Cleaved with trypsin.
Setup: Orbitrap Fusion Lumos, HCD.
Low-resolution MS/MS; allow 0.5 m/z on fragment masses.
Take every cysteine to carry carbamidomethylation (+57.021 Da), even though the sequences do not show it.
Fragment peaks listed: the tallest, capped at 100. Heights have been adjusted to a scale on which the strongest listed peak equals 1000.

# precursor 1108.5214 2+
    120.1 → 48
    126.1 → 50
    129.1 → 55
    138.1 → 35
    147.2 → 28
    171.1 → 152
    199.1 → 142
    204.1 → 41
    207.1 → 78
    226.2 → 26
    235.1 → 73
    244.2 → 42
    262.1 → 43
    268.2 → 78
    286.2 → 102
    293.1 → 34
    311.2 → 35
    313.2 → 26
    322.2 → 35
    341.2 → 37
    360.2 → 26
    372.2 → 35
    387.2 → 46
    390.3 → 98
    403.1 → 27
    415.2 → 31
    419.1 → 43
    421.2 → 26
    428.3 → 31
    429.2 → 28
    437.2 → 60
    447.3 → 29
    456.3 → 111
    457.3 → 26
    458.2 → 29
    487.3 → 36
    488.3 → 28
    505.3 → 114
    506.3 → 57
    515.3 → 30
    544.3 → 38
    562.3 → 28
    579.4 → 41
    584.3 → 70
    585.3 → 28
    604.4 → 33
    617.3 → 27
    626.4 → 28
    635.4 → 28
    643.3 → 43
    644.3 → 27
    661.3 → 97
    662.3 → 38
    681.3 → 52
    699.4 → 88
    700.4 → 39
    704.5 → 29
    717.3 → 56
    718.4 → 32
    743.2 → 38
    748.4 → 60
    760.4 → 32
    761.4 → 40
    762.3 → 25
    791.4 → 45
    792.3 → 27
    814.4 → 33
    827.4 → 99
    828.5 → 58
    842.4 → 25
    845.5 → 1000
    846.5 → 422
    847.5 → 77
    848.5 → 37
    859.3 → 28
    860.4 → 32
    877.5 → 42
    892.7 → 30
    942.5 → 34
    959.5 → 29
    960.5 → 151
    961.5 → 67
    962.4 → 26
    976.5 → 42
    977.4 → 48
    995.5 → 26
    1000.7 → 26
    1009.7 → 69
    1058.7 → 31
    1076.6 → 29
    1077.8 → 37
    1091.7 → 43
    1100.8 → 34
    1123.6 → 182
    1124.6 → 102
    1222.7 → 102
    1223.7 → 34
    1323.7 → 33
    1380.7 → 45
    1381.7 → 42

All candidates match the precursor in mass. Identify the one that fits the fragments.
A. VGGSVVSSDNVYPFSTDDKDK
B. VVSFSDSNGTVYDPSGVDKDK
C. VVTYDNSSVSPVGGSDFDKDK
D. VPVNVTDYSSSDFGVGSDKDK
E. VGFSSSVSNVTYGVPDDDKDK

B = VVSFSDSNGTVYDPSGVDKDK. Matched b and y ions by option: 6 for A, 22 for B, 9 for C, 7 for D and 6 for E.

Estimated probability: 99%
Peak assignments: imm F 120.1 | y1-H2O 129.1 | y1 147.2 | a2 171.1 | b2 199.1 | y2-H2O 244.2 | y2 262.1 | b3-H2O 268.2 | b3 286.2 | y3 390.3 | b4-H2O 415.2 | y4-H2O 487.3 | y4 505.3 | y5 604.4 | b6-H2O 617.3 | b6 635.4 | y6 661.3 | y6 M+1 662.3 | y7 748.4 | y8-H2O 827.4 | y8 845.5 | y8 M+1 846.5 | y9-H2O 942.5 | y9 960.5 | y9 M+1 961.5 | b10-H2O 976.5 | b10-NH3 977.4 | b11-NH3 1076.6 | y10 1123.6 | y10 M+1 1124.6 | y11 1222.7 | y11 M+1 1223.7 | y12 1323.7 | y13 1380.7 | y13 M+1 1381.7